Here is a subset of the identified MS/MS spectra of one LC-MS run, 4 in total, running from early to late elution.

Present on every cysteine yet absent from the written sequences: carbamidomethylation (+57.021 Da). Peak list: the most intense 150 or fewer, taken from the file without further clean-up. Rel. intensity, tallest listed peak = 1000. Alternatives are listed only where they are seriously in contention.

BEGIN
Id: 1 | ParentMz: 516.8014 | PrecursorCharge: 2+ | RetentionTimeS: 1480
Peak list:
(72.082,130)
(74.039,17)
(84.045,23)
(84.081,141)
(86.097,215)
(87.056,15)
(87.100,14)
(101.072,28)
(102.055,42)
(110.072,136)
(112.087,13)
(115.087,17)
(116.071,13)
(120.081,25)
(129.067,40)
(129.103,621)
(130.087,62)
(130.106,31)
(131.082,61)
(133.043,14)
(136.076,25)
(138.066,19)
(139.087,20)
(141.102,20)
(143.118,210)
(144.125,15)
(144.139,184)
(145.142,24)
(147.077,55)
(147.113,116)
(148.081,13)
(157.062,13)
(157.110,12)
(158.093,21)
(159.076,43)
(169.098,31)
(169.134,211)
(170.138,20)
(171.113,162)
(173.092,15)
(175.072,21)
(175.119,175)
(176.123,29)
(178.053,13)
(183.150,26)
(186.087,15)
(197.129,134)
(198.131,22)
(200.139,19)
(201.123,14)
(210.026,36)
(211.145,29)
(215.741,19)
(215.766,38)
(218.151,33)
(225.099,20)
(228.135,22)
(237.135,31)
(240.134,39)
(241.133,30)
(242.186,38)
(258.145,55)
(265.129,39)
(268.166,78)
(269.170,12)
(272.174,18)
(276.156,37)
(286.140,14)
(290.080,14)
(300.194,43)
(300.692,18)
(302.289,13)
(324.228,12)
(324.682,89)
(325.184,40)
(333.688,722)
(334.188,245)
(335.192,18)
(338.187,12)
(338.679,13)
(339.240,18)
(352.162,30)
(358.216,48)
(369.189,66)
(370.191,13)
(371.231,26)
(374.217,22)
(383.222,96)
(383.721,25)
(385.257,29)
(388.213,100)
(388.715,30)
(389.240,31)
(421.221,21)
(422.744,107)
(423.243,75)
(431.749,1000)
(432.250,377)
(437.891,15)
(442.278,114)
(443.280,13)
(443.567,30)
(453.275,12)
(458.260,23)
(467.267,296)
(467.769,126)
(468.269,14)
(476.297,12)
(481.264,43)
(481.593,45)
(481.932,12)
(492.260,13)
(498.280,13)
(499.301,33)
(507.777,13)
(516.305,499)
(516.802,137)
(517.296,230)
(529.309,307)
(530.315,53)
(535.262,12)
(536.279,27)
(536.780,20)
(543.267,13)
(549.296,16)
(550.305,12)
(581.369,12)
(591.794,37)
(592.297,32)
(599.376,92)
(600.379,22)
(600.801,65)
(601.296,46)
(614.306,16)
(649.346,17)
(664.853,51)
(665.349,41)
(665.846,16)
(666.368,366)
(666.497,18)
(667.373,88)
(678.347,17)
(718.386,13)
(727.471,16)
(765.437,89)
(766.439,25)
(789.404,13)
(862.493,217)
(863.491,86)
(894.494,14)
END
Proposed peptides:
#1 VAPVHSGPLR 99%
PTMs: none; Explained intensity: 59%; Cleavages seen: 8 of 9
Peaks accounted for: {"72.082": "Imm-V", "86.097": "Imm-L/I", "87.100": "Imm-L/I+i", "110.072": "Imm-H", "112.087": "Imm-R-NH3", "141.102": "internal AP-CO", "143.118": "a2", "157.110": "y1-H2O", "158.093": "y1-NH3", "169.098": "internal AP", "169.134": "internal PV-CO", "170.138": "internal PV-CO+i", "171.113": "b2", "175.119": "y1", "176.123": "y1+i", "183.150": "internal PL-CO", "197.129": "internal PV", "198.131": "internal PV+i", "211.145": "internal PL", "225.099": "internal HS", "237.135": "internal VH", "268.166": "b3", "269.170": "b3+i", "333.688": "y6²⁺", "334.188": "internal PVH", "335.192": "internal PVH+i", "374.217": "y7-H2O²⁺", "383.222": "y7²⁺", "383.721": "y7²⁺+i", "385.257": "y3", "421.221": "internal PVHS", "422.744": "y8-H2O²⁺", "423.243": "y8-H2O²⁺+i", "431.749": "y8²⁺", "432.250": "y8²⁺+i", "442.278": "y4", "443.280": "y4+i", "458.260": "y9-H2O²⁺", "467.267": "y9²⁺", "467.769": "y9²⁺+i", "468.269": "y9²⁺+2i", "516.802": "precursor²⁺", "529.309": "y5", "530.315": "y5+i", "649.346": "y6-NH3", "666.368": "y6", "667.373": "y6+i", "765.437": "y7", "766.439": "y7+i", "862.493": "y8", "863.491": "y8+i"}

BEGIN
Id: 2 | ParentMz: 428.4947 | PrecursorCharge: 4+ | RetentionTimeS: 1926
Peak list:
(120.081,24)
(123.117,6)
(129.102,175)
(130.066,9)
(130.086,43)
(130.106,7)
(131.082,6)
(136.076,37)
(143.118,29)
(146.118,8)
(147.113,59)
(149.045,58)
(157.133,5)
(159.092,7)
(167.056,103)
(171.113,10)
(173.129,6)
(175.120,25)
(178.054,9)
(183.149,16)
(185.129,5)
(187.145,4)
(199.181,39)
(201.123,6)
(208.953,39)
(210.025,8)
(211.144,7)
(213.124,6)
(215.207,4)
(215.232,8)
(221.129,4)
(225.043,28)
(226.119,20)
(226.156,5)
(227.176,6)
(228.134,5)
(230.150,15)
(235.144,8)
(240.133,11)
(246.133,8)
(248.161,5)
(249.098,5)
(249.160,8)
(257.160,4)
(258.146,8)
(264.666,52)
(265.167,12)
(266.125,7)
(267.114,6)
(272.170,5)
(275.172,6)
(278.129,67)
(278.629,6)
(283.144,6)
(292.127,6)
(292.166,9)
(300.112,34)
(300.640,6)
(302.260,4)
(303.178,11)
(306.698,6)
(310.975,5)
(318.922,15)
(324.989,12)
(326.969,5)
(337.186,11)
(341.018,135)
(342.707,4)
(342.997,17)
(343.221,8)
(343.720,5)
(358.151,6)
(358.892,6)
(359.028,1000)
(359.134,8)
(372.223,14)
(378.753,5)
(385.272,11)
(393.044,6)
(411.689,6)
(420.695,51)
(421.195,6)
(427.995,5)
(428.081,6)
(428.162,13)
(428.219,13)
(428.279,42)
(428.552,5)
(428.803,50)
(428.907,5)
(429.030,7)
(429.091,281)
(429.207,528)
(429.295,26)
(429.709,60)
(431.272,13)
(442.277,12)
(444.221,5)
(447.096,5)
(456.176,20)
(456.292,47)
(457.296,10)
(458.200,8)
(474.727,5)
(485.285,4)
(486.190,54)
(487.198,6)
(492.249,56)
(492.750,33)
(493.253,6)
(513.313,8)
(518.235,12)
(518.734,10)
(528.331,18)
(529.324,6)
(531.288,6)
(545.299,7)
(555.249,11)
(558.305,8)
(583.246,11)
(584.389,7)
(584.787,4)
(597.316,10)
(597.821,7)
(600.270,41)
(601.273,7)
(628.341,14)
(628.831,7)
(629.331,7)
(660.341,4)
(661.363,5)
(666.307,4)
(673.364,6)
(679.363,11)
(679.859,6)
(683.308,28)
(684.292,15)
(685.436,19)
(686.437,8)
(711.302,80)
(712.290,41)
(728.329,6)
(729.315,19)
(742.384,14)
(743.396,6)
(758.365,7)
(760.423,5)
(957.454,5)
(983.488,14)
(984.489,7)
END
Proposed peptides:
#1 IIYKPLPQDDPKQR 90%
PTMs: none; Explained intensity: 8%; Cleavages seen: 8 of 13
Peaks accounted for: {"136.076": "Imm-Y", "175.120": "y1", "199.181": "a2", "227.176": "b2", "264.666": "y4²⁺", "265.167": "y4²⁺+i", "303.178": "y2", "372.223": "b3-H2O", "431.272": "y3", "492.249": "y8²⁺", "492.750": "y8²⁺+i", "493.253": "y8²⁺+2i", "528.331": "y4", "597.316": "y10²⁺", "597.821": "y10²⁺+i", "661.363": "y11²⁺", "983.488": "y8", "984.489": "y8+i"}

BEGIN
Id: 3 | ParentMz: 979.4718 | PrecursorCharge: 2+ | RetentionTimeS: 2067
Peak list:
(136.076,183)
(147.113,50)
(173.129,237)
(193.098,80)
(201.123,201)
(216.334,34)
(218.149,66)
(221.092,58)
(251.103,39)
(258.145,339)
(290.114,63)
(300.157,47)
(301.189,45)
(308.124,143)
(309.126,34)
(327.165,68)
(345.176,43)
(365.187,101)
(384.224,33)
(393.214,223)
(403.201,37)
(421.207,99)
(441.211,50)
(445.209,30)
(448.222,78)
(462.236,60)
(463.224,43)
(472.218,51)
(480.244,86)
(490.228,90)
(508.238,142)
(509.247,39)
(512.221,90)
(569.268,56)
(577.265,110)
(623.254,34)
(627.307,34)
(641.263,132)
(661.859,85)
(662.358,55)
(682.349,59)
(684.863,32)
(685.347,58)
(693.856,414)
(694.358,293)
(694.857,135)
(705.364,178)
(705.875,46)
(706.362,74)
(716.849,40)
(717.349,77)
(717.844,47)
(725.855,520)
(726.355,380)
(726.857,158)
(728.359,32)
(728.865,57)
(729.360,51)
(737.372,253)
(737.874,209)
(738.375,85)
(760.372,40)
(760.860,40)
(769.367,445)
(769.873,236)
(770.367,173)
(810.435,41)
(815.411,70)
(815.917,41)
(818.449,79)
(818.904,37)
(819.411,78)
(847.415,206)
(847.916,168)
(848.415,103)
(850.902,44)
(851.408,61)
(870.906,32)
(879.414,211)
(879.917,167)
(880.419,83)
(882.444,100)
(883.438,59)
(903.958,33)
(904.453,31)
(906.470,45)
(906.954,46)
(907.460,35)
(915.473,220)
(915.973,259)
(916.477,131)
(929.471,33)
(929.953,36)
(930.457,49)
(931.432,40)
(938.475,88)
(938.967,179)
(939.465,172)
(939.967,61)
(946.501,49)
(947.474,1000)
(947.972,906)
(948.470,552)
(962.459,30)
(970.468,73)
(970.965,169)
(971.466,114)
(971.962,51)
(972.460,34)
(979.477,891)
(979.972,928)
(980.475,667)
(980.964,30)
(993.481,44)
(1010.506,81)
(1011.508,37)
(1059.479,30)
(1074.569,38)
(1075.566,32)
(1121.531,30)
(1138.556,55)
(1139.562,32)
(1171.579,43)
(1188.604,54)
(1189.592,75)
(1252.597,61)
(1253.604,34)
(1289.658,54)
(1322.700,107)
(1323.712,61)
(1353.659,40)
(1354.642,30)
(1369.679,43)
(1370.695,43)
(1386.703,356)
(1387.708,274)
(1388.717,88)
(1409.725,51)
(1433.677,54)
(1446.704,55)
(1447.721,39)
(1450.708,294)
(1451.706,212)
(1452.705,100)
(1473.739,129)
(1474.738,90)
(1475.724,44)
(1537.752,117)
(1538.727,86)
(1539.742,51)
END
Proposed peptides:
#1 SLGYSPTNQQLKEM(+15.99)M(+15.99)AK 99%
PTMs: oxidation on M14 and oxidation on M15; Explained intensity: 79%; Cleavages seen: 15 of 16
Peaks accounted for: {"136.076": "Imm-Y", "147.113": "y1", "173.129": "a2", "193.098": "internal GY-CO", "201.123": "b2", "218.149": "y2", "221.092": "internal GY", "251.103": "internal YS", "258.145": "b3", "290.114": "internal GYS-H2O", "301.189": "y3-CH4SO", "308.124": "internal GYS", "309.126": "internal GYS+i", "365.187": "y3", "393.214": "a4", "403.201": "b4-H2O", "421.207": "b4", "441.211": "internal PTNQ", "448.222": "y4-CH4SO", "472.218": "internal TNQQ", "480.244": "a5", "490.228": "b5-H2O", "508.238": "b5", "512.221": "y4", "569.268": "internal PTNQQ", "577.265": "y5-CH4SO", "623.254": "y5-H2O", "641.263": "y5", "682.349": "internal PTNQQL", "693.856": "y12-CH4SO²⁺", "694.358": "y12-CH4SO²⁺+i", "694.857": "y12-CH4SO²⁺+2i", "705.364": "y6-CH4SO", "706.362": "y6-CH4SO+i", "716.849": "y12-H2O²⁺", "717.349": "y12-NH3²⁺", "717.844": "y12-NH3²⁺+i", "725.855": "y12²⁺", "726.355": "y12²⁺+i", "726.857": "y12²⁺+2i", "760.372": "y13-H2O²⁺", "760.860": "y13-NH3²⁺", "769.367": "y6", "770.367": "y6+i", "818.449": "y7-CH4SO", "818.904": "y14-CH4SO²⁺", "847.415": "y15-CH4SO²⁺", "847.916": "y15-CH4SO²⁺+i", "848.415": "y15-CH4SO²⁺+2i", "850.902": "y14²⁺", "851.408": "y14²⁺+i", "870.906": "b15²⁺", "879.414": "y15²⁺", "879.917": "y15²⁺+i", "880.419": "y15²⁺+2i", "882.444": "y7", "931.432": "b9-NH3", "946.501": "y8-CH4SO", "947.474": "precursor-CH4SO²⁺", "947.972": "precursor-CH4SO²⁺+i", "948.470": "precursor-CH4SO²⁺+2i", "970.468": "precursor-H2O²⁺", "970.965": "precursor-NH3²⁺", "971.466": "precursor-NH3²⁺+i", "971.962": "precursor-NH3²⁺+2i", "972.460": "precursor-NH3²⁺+3i", "979.477": "precursor²⁺", "979.972": "precursor²⁺+i", "980.475": "precursor²⁺+2i", "993.481": "y8-NH3", "1010.506": "y8", "1011.508": "y8+i", "1059.479": "b10-NH3", "1074.569": "y9-CH4SO", "1075.566": "y9-CH4SO+i", "1121.531": "y9-NH3", "1138.556": "y9", "1139.562": "y9+i", "1171.579": "b11-H2O", "1188.604": "y10-CH4SO", "1189.592": "b11", "1252.597": "y10", "1253.604": "y10+i", "1289.658": "y11-CH4SO", "1353.659": "y11", "1386.703": "y12-CH4SO", "1387.708": "y12-CH4SO+i", "1388.717": "y12-CH4SO+2i", "1433.677": "y12-NH3", "1446.704": "b13", "1450.708": "y12", "1451.706": "y12+i", "1452.705": "y12+2i", "1473.739": "y13-CH4SO", "1474.738": "y13-CH4SO+i", "1537.752": "y13"}

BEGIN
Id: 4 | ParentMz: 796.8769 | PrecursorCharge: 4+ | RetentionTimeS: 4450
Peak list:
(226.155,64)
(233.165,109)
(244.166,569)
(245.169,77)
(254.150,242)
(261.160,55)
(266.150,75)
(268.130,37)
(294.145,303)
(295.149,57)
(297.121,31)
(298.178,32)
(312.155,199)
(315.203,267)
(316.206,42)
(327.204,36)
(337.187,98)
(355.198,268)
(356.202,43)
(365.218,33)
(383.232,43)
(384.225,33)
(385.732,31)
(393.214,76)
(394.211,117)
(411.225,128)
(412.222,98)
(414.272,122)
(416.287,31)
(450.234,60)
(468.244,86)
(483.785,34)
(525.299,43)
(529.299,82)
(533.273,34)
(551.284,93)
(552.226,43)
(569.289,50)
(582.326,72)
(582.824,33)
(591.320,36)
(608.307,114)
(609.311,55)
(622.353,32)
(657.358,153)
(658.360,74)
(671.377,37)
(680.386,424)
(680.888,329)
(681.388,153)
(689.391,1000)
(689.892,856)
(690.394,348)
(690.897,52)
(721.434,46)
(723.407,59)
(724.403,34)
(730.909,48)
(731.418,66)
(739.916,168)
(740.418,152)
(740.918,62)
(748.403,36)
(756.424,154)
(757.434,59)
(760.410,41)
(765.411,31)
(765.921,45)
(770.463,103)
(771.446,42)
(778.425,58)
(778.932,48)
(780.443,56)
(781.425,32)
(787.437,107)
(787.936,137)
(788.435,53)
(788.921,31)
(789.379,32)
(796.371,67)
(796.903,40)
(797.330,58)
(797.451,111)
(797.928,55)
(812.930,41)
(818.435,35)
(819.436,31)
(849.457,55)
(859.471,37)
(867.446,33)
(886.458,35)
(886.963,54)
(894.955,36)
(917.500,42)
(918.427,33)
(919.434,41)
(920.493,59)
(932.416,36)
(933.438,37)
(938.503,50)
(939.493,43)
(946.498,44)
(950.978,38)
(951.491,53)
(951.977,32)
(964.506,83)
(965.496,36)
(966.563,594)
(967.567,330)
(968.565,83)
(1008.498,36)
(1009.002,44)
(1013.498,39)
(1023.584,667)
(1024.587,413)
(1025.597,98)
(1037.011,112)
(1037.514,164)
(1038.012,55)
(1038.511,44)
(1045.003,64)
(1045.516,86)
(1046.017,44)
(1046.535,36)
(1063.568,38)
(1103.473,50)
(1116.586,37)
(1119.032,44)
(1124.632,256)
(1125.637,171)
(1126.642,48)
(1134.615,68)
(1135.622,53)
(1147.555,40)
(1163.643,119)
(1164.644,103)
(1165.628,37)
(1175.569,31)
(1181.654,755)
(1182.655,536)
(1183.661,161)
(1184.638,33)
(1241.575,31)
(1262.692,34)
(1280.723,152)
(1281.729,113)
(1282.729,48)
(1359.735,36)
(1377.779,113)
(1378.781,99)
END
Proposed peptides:
#1 LFQGQM(+15.99)NGGYGDEFELSHEKMPWAGLVK 90%
PTMs: oxidation on M6; Explained intensity: 9%; Cleavages seen: 11 of 27
Peaks accounted for: {"233.165": "a2", "244.166": "y5²⁺", "261.160": "b2", "385.732": "y7²⁺", "416.287": "y4", "748.403": "y13²⁺", "770.463": "y7", "812.930": "y14²⁺", "886.458": "y15²⁺", "886.963": "y15²⁺+i", "950.978": "y16²⁺", "1008.498": "y17²⁺", "1009.002": "y17²⁺+i", "1037.011": "y18²⁺", "1037.514": "y18²⁺+i", "1038.012": "y18²⁺+2i", "1038.511": "y18²⁺+3i", "1175.569": "y21²⁺"}

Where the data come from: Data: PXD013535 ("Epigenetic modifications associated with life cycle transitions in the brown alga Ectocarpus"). Sample source (organism): Ectocarpus siliculosus. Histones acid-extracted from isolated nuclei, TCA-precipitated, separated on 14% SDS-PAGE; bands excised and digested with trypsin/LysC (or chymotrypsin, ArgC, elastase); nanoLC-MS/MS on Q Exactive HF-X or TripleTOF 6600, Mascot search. Conditions of this sample: strain: Ec32; material: histones from isolated nuclei; extract: acid-extracted histones, SDS-PAGE gel band, protease digest. Protein cleavage by trypsin. Peptides were fragmented with HCD and the spectra were recorded on Q Exactive HF-X.